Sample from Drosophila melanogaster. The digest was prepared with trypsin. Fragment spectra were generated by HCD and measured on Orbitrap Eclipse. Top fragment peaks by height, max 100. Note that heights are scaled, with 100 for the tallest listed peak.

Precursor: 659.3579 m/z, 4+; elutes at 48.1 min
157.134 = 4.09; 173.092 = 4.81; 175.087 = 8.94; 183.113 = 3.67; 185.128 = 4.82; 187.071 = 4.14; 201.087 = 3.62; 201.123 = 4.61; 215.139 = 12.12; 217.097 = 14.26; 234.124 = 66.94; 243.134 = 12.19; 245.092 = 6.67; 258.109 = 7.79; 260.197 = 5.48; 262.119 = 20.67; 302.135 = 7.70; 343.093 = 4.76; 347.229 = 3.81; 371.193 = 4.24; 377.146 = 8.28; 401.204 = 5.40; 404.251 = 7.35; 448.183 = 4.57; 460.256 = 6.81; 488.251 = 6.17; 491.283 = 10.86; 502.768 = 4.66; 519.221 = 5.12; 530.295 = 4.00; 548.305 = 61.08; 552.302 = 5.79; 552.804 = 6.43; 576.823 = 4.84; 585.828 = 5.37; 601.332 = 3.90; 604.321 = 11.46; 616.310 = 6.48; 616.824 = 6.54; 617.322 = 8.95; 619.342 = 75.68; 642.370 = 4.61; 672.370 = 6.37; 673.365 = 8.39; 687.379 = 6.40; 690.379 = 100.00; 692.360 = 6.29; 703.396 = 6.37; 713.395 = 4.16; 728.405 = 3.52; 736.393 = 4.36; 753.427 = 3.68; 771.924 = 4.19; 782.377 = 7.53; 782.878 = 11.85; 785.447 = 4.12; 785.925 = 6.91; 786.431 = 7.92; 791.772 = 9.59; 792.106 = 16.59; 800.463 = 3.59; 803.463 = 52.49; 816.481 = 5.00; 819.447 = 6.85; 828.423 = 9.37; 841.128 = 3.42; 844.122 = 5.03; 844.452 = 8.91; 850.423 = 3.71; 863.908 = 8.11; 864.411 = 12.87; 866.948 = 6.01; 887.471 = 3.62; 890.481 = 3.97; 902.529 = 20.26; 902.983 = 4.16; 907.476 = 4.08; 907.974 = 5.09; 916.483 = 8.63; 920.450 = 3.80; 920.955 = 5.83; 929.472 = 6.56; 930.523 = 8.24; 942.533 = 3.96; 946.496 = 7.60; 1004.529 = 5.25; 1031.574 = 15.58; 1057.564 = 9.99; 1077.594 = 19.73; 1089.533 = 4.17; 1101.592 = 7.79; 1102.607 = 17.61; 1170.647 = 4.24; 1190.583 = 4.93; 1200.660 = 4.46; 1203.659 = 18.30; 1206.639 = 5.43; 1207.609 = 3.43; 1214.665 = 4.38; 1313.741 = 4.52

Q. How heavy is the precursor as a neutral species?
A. By the relation M = (m/z − 1.00728) × 4, M is 2633.402 Da.

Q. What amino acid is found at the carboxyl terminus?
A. K = lysine.

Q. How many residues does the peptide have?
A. It has 26 residues.

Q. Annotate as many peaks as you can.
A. 260.197 y2; 347.229 y3; 404.251 y4; 491.283 y5; 548.305 y6; 619.342 y7; 690.379 y8; 803.463 y9; 902.529 y10; 1031.574 y11; 1102.607 y12; 1203.659 y13; 753.427 y23^3; 791.772 y24^3; 262.119 b2; 377.146 b3; 448.183 b4; 519.221 b5; 887.471 b8; 1089.533 b10; 1190.583 b11; 866.948 b16^2; 916.483 b17^2; 530.295 y6-H2O; 601.332 y7-H2O; 672.370 y8-H2O; 785.447 y9-H2O; 786.431 y9-NH3; 245.092 b2-NH3; 907.476 b17-H2O^2; 907.974 b17-NH3^2; 234.124 a2; 157.134 AI-CO internal; 173.092 TA internal; 183.113 SL-H2O internal; 185.128 AI internal; 187.071 DA internal; 201.087 AE internal; 201.123 SL internal; 215.139 IT internal; 258.109 DAA internal; 302.135 TAE internal; 371.193 DAAI internal; 401.204 TAEV internal; 792.106 y24^3 iso1

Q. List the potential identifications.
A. NFDAAIVRSDTKITAEVLAAGSGSLK - confident

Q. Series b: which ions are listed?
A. b2, b3, b4, b5, b8, b10, b11, b16 and b17.